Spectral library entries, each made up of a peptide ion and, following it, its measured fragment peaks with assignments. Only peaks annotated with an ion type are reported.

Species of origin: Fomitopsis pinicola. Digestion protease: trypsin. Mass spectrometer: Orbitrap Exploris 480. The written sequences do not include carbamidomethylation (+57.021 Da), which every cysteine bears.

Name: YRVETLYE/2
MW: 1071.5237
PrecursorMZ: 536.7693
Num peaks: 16
130.049 123 y1-H2O
136.076 999 immonium Y
148.060 414 y1
293.113 25 y2-H2O
303.142 46 b2-NH3
311.123 218 y2
320.171 38 b2
548.283 86 b4
621.332 26 a5
631.321 65 b5-H2O
649.332 190 b5
734.418 319 a6
744.404 40 b6-H2O
762.416 380 b6
897.484 163 a7
925.478 128 b7
Probability correct: 99%